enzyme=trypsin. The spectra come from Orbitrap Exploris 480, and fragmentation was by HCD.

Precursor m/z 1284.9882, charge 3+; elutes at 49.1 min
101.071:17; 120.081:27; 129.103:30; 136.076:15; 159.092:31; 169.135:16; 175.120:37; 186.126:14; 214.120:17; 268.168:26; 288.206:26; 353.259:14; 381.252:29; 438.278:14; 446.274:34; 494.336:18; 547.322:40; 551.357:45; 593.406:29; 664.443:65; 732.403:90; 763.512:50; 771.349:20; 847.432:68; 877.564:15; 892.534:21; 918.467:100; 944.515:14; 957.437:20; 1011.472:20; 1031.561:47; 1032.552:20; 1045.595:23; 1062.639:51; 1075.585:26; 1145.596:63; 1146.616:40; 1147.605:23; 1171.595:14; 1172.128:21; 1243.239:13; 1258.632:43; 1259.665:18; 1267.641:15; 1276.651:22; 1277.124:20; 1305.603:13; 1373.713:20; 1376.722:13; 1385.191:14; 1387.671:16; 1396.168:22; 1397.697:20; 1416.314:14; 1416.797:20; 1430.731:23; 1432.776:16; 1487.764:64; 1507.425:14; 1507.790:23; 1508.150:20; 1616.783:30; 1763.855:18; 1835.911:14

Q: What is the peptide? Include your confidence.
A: VAPLGLLVNGQPSWNTGQWAFEGGDLNLADGQTGTLR (secure)

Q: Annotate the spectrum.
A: 918.467 y9; 732.403 y7; 847.432 y8; 664.443 b7; 1487.764 y15; 1145.596 y11; 1062.639 b11; 763.512 b8; 1031.561 y10; 551.357 b6; 547.322 y5; 175.120 y1; 446.274 y4; 159.092 imm. W; 1616.783 y16; 593.406 PLGLLV internal; 381.252 b4; 120.081 imm. F; 288.206 y2; 268.168 b3; 1430.731 y14; 1396.168 y26^2; 1373.713 y13; 494.336 PLGLL internal; 1763.855 y17; 214.120 VN internal; 101.071 imm. Q; 877.564 b9; 438.278 b5; 353.259 a4; 186.126 y3-18^2

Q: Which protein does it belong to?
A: Membrane protein insertase YidC (yidC, Q72D53, Nitratidesulfovibrio vulgaris), residues 119 to 155.

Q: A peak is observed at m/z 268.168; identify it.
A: Assignment for m/z 268.168: b3, i.e. the first 3 residues (VAP), charge 1+.

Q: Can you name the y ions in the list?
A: y1, y2, y4, y5, y7, y8, y9, y10, y11, y13, y14, y15, y16, y17 and y26.

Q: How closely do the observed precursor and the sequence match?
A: The theoretical value, m/z 1284.9816, yields a relative error of +5.1 ppm.